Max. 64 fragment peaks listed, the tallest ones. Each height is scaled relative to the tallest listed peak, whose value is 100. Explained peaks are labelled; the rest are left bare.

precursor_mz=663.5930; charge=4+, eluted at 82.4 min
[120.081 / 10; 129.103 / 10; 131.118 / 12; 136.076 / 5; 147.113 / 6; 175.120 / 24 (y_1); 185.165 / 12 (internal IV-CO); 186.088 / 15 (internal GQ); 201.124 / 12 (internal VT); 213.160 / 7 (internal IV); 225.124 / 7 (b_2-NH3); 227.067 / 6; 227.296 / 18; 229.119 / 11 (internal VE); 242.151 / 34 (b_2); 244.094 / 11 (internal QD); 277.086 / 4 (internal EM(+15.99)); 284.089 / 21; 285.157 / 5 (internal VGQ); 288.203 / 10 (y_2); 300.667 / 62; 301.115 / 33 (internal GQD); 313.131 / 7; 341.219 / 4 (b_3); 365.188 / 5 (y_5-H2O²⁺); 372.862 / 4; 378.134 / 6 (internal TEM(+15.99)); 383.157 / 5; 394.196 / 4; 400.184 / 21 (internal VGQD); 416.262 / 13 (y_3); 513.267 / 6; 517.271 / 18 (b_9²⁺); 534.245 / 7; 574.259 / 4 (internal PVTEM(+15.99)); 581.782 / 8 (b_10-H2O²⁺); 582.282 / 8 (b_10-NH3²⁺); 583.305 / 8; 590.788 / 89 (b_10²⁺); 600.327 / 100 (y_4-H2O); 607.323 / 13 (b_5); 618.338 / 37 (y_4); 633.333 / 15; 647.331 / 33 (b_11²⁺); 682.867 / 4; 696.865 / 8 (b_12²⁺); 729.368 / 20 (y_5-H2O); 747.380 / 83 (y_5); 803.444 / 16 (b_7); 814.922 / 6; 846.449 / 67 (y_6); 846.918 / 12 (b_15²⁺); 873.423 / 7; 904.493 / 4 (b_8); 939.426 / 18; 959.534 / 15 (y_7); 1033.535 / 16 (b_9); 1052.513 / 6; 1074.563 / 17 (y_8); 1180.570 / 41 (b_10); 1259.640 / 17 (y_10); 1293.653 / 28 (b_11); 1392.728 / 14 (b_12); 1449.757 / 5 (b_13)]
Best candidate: LQVEHPVTEM(+15.99)IVGQDLVEW(+15.99)QIR
Probability correct: 0.90
Elemental formula: C117H187N31O37S
Explained intensity: 79%
Measured neutral mass: 2650.343 Da

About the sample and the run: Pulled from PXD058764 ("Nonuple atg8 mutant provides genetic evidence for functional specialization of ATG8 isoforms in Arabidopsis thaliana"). Taxonomy: Arabidopsis thaliana. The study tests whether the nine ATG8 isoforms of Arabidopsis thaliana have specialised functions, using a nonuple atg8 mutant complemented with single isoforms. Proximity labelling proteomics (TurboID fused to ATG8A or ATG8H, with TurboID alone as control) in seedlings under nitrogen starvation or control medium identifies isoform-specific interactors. Recorded for this sample: strain: Col-0; material: seedlings, 7-day-old; extract: streptavidin pull-down of biotinylated proteins, on-bead trypsin digest. Proteolysis: trypsin. Precursors were fragmented using HCD; instrument: Orbitrap Exploris 480.